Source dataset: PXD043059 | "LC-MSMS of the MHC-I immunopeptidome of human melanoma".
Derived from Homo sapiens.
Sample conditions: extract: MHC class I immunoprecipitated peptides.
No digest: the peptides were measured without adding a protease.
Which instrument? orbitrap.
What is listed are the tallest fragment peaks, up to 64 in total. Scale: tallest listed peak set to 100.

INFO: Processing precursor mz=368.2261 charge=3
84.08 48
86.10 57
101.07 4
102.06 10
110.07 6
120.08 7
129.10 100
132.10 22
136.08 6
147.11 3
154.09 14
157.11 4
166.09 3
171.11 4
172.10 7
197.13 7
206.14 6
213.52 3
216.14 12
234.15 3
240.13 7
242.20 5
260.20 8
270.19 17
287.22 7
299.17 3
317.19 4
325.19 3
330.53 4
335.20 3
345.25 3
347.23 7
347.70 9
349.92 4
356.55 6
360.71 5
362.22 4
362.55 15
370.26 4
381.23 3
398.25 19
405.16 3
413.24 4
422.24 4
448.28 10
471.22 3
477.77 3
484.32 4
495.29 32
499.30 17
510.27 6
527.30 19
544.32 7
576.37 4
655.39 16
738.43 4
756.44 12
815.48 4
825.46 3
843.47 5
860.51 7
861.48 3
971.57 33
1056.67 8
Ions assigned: y1 +L at 132.10, y2 +K at 260.20, y3 +S at 347.23, y4 +T at 448.28, y5 +K at 576.37, b2 +RL at 270.19, b3 +Q at 398.25, b4 +E at 527.30, b5 +K at 655.39, b6 +T at 756.44, b7 +S at 843.47, b7(2+) at 422.24, b8 +K at 971.57, b3-NH3 at 381.23, b4-NH3 at 510.27, b6-H2O at 738.43, b7-H2O at 825.46, b7-H2O(2+) at 413.24, b8-NH3(2+) at 477.77, a2 at 242.20, a3 at 370.26, a4 at 499.30, a7 at 815.48, prec-H2O(3+) at 362.22, prec-NH3(3+) at 362.55, SK internal at 216.14, KTS-H2O internal at 299.17, KTS internal at 317.19, Imm-K-NH3 at 84.08, Imm-L/I at 86.10, Imm-Q at 101.07, Imm-E at 102.06
Top hit: RLQEKTSKL, probability 99%
Mods: none; Theoretical neutral mass: 1101.6506 Da; Precursor error: +5.3 ppm; Backbone bonds with an ion: 7 of 8; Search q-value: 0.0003; From protein: Cytoskeleton-associated protein 2 (CKAP2, Q8WWK9); Position in protein: 630-638; Protein's organism: Homo sapiens; Residues whose order the peaks leave open: R1-L2